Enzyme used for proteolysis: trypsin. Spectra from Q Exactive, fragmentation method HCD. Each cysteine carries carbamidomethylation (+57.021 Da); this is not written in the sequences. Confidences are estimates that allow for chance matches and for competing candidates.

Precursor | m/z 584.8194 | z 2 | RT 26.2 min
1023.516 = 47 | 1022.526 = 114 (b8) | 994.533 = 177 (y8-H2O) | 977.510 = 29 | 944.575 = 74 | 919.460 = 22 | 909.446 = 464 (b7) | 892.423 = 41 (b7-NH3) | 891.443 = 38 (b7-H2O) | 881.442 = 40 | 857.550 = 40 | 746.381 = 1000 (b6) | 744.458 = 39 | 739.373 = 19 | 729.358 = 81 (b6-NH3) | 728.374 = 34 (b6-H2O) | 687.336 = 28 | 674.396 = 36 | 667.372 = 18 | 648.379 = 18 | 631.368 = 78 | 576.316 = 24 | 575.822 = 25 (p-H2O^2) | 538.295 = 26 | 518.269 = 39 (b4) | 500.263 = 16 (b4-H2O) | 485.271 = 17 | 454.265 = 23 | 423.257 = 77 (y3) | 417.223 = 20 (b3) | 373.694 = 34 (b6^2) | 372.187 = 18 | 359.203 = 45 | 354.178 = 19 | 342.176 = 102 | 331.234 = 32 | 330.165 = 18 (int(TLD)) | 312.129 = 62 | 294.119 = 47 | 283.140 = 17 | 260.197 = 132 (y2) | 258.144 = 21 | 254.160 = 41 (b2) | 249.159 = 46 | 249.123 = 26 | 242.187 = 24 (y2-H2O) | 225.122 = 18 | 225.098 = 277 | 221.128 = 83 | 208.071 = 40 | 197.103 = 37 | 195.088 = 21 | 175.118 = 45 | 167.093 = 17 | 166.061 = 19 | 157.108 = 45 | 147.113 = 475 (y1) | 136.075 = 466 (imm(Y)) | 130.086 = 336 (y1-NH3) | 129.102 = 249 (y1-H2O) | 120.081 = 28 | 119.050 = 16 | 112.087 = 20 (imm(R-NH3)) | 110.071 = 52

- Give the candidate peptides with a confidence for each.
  {"RPYTLDYIK": "90%"}